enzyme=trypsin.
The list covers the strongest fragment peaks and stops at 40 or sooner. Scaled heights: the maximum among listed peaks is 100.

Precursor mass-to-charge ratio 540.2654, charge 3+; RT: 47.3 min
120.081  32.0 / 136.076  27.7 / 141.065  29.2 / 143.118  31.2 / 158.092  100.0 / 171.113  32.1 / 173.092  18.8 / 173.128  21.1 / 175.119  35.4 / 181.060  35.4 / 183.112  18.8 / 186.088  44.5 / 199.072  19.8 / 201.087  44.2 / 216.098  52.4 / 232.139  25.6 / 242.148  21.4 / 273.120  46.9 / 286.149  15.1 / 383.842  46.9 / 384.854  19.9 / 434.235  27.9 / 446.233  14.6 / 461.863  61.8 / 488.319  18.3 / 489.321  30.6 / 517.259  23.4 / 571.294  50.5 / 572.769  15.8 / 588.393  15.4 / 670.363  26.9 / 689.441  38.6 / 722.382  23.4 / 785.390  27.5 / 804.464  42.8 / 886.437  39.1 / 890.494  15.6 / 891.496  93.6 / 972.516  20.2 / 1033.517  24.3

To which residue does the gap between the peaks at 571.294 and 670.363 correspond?
Between the peaks lies a gap of 99.069, matching valine (V), for which the residue mass is 99.068.

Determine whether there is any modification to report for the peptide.
No modifications to list.

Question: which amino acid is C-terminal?
Arginine (R)

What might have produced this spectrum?
SQGLAEFTDVHTASR
Reliability: firm

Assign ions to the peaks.
m/z 175.119: y1
m/z 434.235: y4
m/z 571.294: y5
m/z 286.149: y5^2
m/z 670.363: y6
m/z 785.390: y7
m/z 886.437: y8
m/z 517.259: y9^2
m/z 216.098: b2
m/z 273.120: b3
m/z 158.092: y1-NH3
m/z 572.769: y10-H2O^2
m/z 199.072: b2-NH3
m/z 143.118: int. GL-CO
m/z 171.113: int. GL
m/z 173.092: int. TA
m/z 186.088: int. QG
m/z 201.087: int. AE
m/z 242.148: int. GLA
m/z 120.081: imm F

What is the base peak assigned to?
mz=158.092; ion=y1-NH3; description=the last residue (R), charge 1+ after loss of ammonia

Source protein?
RRM domain-containing protein (PTSG_05929, F2UD70, Salpingoeca rosetta), residues 53 to 67.

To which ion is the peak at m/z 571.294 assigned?
The identity of the m/z 571.294 peak is y5: the last 5 residues (HTASR), charge 1+.

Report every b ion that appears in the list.
b2 and b3.